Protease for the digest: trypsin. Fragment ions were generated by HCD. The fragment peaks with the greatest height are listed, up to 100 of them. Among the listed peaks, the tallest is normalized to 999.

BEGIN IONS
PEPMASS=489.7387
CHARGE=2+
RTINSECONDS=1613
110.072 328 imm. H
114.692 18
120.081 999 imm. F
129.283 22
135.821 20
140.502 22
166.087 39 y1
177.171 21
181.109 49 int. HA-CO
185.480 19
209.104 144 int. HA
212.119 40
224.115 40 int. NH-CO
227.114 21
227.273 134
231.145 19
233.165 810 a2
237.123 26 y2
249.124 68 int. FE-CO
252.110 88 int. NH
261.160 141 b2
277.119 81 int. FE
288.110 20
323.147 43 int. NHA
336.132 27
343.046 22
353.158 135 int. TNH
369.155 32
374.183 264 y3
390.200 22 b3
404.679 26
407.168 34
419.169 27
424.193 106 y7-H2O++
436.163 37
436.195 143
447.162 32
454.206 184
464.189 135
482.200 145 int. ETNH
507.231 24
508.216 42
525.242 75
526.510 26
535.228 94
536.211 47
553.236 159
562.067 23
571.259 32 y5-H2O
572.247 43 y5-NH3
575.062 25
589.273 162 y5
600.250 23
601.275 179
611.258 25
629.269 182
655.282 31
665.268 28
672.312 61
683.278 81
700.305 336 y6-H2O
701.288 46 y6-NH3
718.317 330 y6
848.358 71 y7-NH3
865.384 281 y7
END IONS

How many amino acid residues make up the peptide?
It contains 8 residues.

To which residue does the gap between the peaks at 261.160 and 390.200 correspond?
Subtraction gives 129.040, which matches the residue mass of glutamate (E) (129.043).

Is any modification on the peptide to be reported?
No, none to report.

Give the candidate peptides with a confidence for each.
IFETNHAF (prob. 99%)

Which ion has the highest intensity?
m/z 120.081 is labelled imm. F, which refers to the immonium ion of phenylalanine.

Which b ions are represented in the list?
b2 and b3.

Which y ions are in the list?
y1, y2, y3, y5, y6 and y7.

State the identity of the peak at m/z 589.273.
Ion y5 is the peak at m/z 589.273: the last 5 residues (TNHAF), charge 1+.